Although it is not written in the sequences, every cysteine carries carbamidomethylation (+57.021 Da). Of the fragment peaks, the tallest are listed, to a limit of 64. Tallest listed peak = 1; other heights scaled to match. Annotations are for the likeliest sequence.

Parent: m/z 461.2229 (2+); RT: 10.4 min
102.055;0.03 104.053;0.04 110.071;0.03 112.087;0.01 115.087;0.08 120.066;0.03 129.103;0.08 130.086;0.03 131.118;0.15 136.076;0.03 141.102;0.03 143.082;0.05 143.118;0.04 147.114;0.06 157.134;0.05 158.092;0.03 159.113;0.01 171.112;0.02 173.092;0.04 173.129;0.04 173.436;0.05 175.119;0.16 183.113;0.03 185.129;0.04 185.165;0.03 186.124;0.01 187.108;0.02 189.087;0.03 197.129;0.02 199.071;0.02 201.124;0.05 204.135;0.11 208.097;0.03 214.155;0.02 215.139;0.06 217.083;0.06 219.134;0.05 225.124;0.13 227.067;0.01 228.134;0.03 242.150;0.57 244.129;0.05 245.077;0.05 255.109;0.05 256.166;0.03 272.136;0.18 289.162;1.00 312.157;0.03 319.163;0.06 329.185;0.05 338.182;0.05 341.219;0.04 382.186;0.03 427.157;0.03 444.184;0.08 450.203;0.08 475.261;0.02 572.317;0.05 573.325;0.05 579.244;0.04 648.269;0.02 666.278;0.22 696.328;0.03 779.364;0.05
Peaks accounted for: 102.055 -> Imm-E, 104.053 -> Imm-M, 115.087 -> a2, 129.103 -> y1-18, 130.086 -> y1-17, 143.082 -> b2, 147.114 -> y1, 186.124 -> y2-18, 187.108 -> y2-17, 204.135 -> y2, 256.166 -> b3, 319.163 -> y3, 450.203 -> y4, 579.244 -> y5, 648.269 -> y6-18, 666.278 -> y6, 779.364 -> y7
What it could be:
1. AAISEMDGK (99%)
PTMs: none
Molecular formula: C37H64N10O15S
Calculated mass: 920.4273 Da
Mass error: +4.2 ppm
Intensity explained: 22%
Bond coverage: 7 of 8
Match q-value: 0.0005
Precursor neutral mass: 920.431 Da
Cleavage: one end was not made by the enzyme
Order not fixed by the main ion series: none

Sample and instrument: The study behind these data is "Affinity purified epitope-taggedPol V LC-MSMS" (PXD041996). The sample is from Arabidopsis thaliana. The protease used was trypsin. Spectra were acquired by HCD fragmentation; the instrument was Q Exactive.